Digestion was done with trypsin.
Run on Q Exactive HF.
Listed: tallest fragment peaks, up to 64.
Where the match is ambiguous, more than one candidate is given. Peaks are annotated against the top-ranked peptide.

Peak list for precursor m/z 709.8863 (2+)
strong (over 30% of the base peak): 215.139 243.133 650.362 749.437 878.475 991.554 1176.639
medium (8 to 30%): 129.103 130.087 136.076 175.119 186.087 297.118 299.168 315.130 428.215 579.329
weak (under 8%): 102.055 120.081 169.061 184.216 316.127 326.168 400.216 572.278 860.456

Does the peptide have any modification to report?
None.

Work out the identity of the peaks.
102.055 -> imm(E) | 120.081 -> imm(F) | 175.119 -> y1 | 186.087 -> internal GQ | 215.139 -> a2 | 243.133 -> b2 | 297.118 -> internal EGQ-H2O | 315.130 -> internal EGQ | 400.216 -> a4 | 428.215 -> b4 | 579.329 -> y5 | 650.362 -> y6 | 749.437 -> y7 | 860.456 -> y8-H2O | 878.475 -> y8 | 991.554 -> y9 | 1176.639 -> y11

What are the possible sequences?
IEGQLEVASVFAR, very strong, 99%

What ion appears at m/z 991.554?
Identity of m/z 991.554: y9 - the last 9 residues (LEVASVFAR), charge 1+.

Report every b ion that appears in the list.
b2 and b4.

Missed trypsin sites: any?
Zero missed sites.

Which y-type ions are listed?
y1, y5, y6, y7, y8, y9 and y11.